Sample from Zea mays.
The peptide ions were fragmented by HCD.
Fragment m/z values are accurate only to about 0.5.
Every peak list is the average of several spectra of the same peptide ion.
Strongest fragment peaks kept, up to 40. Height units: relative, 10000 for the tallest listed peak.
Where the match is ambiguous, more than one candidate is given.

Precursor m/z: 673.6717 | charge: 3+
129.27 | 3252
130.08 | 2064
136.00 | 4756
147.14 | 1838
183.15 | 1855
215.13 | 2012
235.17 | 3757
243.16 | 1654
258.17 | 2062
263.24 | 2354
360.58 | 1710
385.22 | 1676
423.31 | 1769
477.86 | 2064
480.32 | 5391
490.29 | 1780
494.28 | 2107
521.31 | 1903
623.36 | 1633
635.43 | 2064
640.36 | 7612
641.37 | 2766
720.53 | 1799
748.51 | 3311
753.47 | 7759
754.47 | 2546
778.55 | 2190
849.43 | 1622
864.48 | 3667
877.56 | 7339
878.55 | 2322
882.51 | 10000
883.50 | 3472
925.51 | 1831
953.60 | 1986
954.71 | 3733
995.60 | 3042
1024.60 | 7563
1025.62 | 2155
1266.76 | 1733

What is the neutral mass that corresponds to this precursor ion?
By the relation M = (m/z − 1.00728) × 3, M is 2017.993 Da.

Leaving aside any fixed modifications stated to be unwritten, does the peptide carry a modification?
Yes. To report: carbamidomethylation on C14.

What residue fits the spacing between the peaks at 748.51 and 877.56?
Spacing 129.05 -> glutamate (E), residue mass 129.04.

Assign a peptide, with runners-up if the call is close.
VGNLHGGIEFLELC[+57.0215]GFEK
Estimated probability: 99%

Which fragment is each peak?
147.14 y1, 423.31 y3, 480.32 y4, 640.36 y5, 753.47 y6, 882.51 y7, 995.60 y8, 521.31 b5, 635.43 b7, 748.51 b8, 877.56 b9, 1024.60 b10, 1266.76 b12, 258.17 y2-H2O, 623.36 y5-NH3, 243.16 a3, 720.53 a8, 129.27 a2 or y1-H2O, 641.37 y5 isotope, 754.47 y6 isotope, 878.55 b9 isotope, 883.50 y7 isotope, 1025.62 b10 isotope

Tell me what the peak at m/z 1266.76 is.
The ion b12 gives the peak at m/z 1266.76; it corresponds to the first 12 residues (VGNLHGGIEFLE), charge 1+.

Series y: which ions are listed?
y1, y3, y4, y5, y6, y7 and y8.